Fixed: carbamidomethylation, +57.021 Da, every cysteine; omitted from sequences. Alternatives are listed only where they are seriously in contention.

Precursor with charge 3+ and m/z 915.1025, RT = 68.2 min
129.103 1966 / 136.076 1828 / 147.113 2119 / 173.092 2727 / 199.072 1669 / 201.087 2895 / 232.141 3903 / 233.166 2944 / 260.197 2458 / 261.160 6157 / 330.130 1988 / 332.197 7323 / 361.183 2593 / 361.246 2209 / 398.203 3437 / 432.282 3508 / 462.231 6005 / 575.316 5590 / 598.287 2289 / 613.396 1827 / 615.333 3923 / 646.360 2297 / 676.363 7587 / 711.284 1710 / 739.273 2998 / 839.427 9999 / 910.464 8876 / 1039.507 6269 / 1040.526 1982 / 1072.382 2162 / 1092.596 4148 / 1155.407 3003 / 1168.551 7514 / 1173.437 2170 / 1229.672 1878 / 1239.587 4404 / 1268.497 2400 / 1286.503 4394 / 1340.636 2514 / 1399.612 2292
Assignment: IFALSNPTAQAECTAEEAYTLTEGR
Confidence: 99%
Molecular formula: C117H183N31O43S
Mass error: +1.8 ppm
Explained intensity: 67%
Species: Homo sapiens
Neutral mass: 2742.286 Da
Order not fixed by the main ion series: I1-F2, L4-N6, P7-C13, G24-R25
Ions assigned: 839.427: y(7)+ | 910.464: y(8)+ | 676.363: y(6)+ | 1168.551: y(10)+ | 332.197: b(3)+ | 1039.507: y(9)+ | 261.160: b(2)+ | 462.231: y(4)+ | 575.316: y(5)+ | 1239.587: y(11)+ | 232.141: y(2)+ | 398.203: internal-PTAQ | 233.166: a(2)+ | 201.087: internal-AE | 173.092: internal-TA | 361.183: y(3)+ | 1340.636: y(12)+ | 646.360: b(6)+ | 598.287: internal-PTAQAE | 330.130: internal-AEE | 136.076: imm. Y

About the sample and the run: This one is from Homo sapiens. Conditions of this sample: clinical group: histologically normal; time: adult; material: monocytes; extract: basic reversed-phase peptide fractionation; method: basic reversed-phase fractionation, LTQ Orbitrap Elite; fraction: 23. Fragmentation technique: HCD.